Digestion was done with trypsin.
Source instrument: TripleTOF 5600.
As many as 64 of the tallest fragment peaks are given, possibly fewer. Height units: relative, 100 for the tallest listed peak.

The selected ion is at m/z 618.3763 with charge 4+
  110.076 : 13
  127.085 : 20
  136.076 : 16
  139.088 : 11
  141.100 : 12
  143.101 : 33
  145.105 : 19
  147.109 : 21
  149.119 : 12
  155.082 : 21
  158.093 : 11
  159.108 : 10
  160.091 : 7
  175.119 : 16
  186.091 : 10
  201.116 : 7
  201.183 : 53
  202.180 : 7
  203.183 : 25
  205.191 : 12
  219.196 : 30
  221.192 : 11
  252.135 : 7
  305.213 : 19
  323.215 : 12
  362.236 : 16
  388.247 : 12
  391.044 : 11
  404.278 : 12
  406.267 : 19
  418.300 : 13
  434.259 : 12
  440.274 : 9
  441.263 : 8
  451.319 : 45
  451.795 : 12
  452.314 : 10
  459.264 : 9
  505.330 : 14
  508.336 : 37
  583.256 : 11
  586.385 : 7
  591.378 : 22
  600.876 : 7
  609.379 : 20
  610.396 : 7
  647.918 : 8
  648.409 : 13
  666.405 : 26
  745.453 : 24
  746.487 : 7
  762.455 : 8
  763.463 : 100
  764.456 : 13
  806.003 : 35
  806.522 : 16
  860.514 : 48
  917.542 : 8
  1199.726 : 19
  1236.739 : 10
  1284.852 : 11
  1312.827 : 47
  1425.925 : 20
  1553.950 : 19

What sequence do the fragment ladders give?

A precursor at m/z 618.3763 with charge 4+ means a neutral mass of 2469.476 Da.

y series from the C-terminal end, starting value H2O + H+ (19.018):
y1 451.319: +432.301 = K(+304.21)
y2 508.336: +57.017 = G
y3 609.379: +101.043 = T
y4 666.405: +57.026 = G
y5 763.463: +97.058 = P
y6 860.514: +97.051 = P
y7 917.542: +57.028 = G
From the last y ion up to MH+: 1552.94 = a gap that this step does not resolve

Reading from the N-terminal end, the b series starts at a proton (1.007):
b1 406.267: +405.260 = T with the terminal +304.21
b2 505.330: +99.063 = V
b(n) 1199.726: +694.396 = a gap that this step does not resolve
b(n) 1312.827: +113.101 = L/I
b(n) 1425.925: +113.098 = L/I

b 1425.925 plus y 917.542 differs from the neutral mass plus two protons by 128.02 = Q

Combined: [+304.2054]-TV(694.396 Da)LLQGPPGTGK[+304.2054]. These steps give only the mass of each gap. L = Leu or Ile.

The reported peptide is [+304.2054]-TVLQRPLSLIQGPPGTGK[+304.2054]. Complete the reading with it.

694.396 = LQRPLS (calculated 694.413)
Whole peptide: calculated 2469.489 Da, measured 2469.476.

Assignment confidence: very high
Peak labels:
  155.082 int. GP
  252.135 int. GPP
  305.213 cleaved tag
  406.267 b(1)
  451.319 y(1)
  451.795 b(5)++
  459.264 y(7)++
  505.330 b(2)
  508.336 y(2)
  591.378 y(3)-H2O
  609.379 y(3)
  647.918 b(9)-H2O++
  648.409 y(4)-H2O
  666.405 y(4)
  745.453 y(5)-H2O
  763.463 y(5)
  806.003 b(12)++
  860.514 y(6)
  917.542 y(7)
  1199.726 b(8)
  1312.827 b(9)
  1425.925 b(10)
  1553.950 b(11)